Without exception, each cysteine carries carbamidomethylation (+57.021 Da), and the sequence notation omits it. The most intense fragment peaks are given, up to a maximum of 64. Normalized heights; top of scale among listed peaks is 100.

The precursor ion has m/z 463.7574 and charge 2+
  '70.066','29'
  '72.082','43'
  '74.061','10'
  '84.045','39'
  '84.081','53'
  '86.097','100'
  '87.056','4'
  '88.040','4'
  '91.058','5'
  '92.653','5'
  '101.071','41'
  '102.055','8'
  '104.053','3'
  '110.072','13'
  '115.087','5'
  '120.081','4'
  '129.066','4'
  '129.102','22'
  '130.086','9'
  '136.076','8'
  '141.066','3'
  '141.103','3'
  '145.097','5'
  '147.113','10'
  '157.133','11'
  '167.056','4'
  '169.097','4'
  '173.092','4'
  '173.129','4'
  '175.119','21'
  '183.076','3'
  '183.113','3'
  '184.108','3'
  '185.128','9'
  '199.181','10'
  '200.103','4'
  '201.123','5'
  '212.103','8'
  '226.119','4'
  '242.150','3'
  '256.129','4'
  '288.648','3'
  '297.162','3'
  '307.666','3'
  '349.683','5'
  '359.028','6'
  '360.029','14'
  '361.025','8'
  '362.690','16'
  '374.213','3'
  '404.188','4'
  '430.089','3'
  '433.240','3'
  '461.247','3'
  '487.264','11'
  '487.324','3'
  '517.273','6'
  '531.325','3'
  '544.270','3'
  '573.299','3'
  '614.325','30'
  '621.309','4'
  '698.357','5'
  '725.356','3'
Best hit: IAQPLNDR
Estimated confidence: 98%
Other possibilities: none close
Chemical formula: C39H67N13O13 | Calculated monoisotopic mass: 925.4981 Da | Error: +2.3 ppm | Share of listed intensity explained: 47% | Backbone bonds with an ion: 5 of 7 | Protein: Carbonic anhydrase 6 (CA6, A0A671TLP4) | Location: 269-276 | Protein's organism: Sparus aurata | Measured neutral mass: 925.500 Da
Peak identities:
  '70.066','29' [imm P]
  '72.082','43' [?]
  '74.061','10' [?]
  '84.045','39' [imm Q-NH3]
  '84.081','53' [?]
  '86.097','100' [imm L/I]
  '87.056','4' [imm N]
  '88.040','4' [imm D]
  '91.058','5' [?]
  '92.653','5' [?]
  '101.071','41' [imm Q]
  '102.055','8' [?]
  '104.053','3' [?]
  '110.072','13' [?]
  '115.087','5' [?]
  '120.081','4' [?]
  '129.066','4' [?]
  '129.102','22' [?]
  '130.086','9' [?]
  '136.076','8' [?]
  '141.066','3' [?]
  '141.103','3' [?]
  '145.097','5' [?]
  '147.113','10' [?]
  '157.133','11' [a(2)+]
  '167.056','4' [?]
  '169.097','4' [?]
  '173.092','4' [?]
  '173.129','4' [?]
  '175.119','21' [y(1)+]
  '183.076','3' [?]
  '183.113','3' [?]
  '184.108','3' [?]
  '185.128','9' [b(2)+]
  '199.181','10' [?]
  '200.103','4' [?]
  '201.123','5' [?]
  '212.103','8' [?]
  '226.119','4' [?]
  '242.150','3' [?]
  '256.129','4' [?]
  '288.648','3' [?]
  '297.162','3' [?]
  '307.666','3' [y(5)++]
  '349.683','5' [?]
  '359.028','6' [?]
  '360.029','14' [?]
  '361.025','8' [?]
  '362.690','16' [y(6)-H2O++]
  '374.213','3' [?]
  '404.188','4' [y(3)+]
  '430.089','3' [?]
  '433.240','3' [?]
  '461.247','3' [?]
  '487.264','11' [?]
  '487.324','3' [?]
  '517.273','6' [y(4)+]
  '531.325','3' [?]
  '544.270','3' [?]
  '573.299','3' [?]
  '614.325','30' [y(5)+]
  '621.309','4' [?]
  '698.357','5' [?]
  '725.356','3' [y(6)-NH3+]

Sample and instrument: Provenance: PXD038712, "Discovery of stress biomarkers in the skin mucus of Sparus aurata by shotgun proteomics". Organism of origin: Sparus aurata. Skin mucus diluted, solubilised with DTT/EDTA buffer, cleaned up with a 2D clean-up kit, SP3 preparation, trypsin/LysC digestion; nanoLC C18 (50 cm) on Q Exactive, positive DDA top-10 HCD. Cleaved with trypsin. The peptides were measured on Q Exactive.